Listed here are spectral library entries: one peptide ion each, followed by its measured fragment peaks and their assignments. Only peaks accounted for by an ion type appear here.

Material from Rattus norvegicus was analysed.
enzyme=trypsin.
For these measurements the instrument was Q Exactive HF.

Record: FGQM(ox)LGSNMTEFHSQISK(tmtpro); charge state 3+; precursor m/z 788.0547
110.071 433 imm H
120.081 526 imm F
186.087 120 int GQ
205.097 133 b2
233.132 121 int M(ox)L-CO
261.127 82 int M(ox)L
276.101 90 int QM(ox)
285.135 104 int FH
305.214 113 whole tag
333.123 165 int GQM(ox)
333.156 530 b3
451.320 456 y1
480.191 250 b4
538.352 866 y2
651.436 509 y3
762.471 91 y4-NH3
779.495 355 y4
866.527 999 y5
985.574 135 y6-H2O
1003.586 713 y6
1150.655 390 y7
1279.696 188 y8
1380.745 270 y9
1511.786 177 y10
1625.829 172 y11
1694.845 85 y12-H2O
1712.860 239 y12
1751.865 334 y13-H2O
1769.881 872 y13
1864.948 135 y14-H2O
1882.965 378 y14
1966.004 142 y15-CH4SO
2030.002 73 y15
Probability correct: 98%

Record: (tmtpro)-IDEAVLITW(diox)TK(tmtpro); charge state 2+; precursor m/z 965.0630
305.214 116 whole tag
316.114 16 int DEA
390.303 86 a1
415.181 18 int DEAV
418.298 180 b1
451.320 148 y1
533.325 213 b2
552.367 102 y2
662.368 192 b3
705.410 50 a4
733.405 378 b4
753.409 118 y3-NH3
770.437 144 y3
804.479 64 a5
832.473 537 b5
853.474 22 y4-H2O
871.484 406 y4
917.562 26 a6
945.557 498 b6
956.057 47 prec-H2O²⁺
984.568 226 y5
1058.641 259 b7
1079.644 16 y6-H2O
1097.652 246 y6
1141.679 34 b8-H2O
1159.689 57 b8
1196.721 83 y7
1267.758 61 y8
1359.749 16 b9-H2O
1377.759 20 b9
1378.790 22 y9-H2O
1396.800 67 y9
1478.806 20 b10
1511.828 74 y10
1929.116 999 prec
Probability correct: 90%